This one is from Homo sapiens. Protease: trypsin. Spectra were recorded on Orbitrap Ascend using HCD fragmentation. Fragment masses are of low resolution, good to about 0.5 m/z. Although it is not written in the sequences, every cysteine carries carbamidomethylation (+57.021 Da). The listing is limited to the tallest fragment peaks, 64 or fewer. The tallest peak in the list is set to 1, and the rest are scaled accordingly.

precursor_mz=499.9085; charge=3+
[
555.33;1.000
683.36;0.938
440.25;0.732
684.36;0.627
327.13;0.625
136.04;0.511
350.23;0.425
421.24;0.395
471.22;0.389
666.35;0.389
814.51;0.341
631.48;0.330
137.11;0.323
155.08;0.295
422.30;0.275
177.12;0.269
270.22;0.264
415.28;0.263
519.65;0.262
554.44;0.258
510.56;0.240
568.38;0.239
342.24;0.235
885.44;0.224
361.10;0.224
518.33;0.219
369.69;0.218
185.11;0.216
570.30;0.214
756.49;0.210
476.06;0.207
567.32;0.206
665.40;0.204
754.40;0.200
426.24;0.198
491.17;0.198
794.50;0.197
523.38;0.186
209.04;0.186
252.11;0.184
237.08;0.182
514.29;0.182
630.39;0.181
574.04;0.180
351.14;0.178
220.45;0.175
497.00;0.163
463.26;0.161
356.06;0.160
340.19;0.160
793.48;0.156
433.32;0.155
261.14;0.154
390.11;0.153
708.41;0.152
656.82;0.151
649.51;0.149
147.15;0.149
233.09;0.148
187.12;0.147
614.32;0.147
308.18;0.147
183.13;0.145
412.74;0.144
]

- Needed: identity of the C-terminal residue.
  K (lysine).

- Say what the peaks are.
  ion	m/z
y1	155.08
y2	270.22
y3	327.13
y4	440.25
y5	555.33
b3	350.23
b4	421.24
b5	568.38
b6	683.36
b6(2+)	342.24
b7	814.51
y2-H2O	252.11
b6-H2O	665.40
b8-H2O(2+)	463.26

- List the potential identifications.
  IVHAFDMEDLGDK[+8.0142]
Estimated confidence: 99%